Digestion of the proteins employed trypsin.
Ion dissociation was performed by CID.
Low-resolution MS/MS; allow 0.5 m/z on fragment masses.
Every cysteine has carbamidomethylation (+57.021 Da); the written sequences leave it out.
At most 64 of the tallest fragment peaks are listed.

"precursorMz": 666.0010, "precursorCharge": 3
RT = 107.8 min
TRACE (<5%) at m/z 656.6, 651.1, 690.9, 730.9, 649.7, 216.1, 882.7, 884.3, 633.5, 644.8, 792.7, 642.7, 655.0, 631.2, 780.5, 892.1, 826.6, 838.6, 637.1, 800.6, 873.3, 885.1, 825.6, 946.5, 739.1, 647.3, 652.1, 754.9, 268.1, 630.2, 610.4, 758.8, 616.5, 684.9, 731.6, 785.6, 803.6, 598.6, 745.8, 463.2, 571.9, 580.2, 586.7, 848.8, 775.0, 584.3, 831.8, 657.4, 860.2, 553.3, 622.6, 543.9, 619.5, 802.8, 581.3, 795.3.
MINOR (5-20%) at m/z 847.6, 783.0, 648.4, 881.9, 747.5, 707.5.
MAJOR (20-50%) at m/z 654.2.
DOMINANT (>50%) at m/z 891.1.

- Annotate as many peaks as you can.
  [(780.5, "y7"), (633.5, "y11 2+"), (690.9, "y12 2+"), (747.5, "y13 2+"), (783.0, "y14 2+"), (847.6, "y15 2+"), (891.1, "y16 2+"), (637.1, "y17 3+"), (216.1, "b2"), (838.6, "y15-H2O 2+"), (881.9, "y16-H2O 2+")]

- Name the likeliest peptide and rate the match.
    SQSEALDELDKLGFTTNK, probability 0.99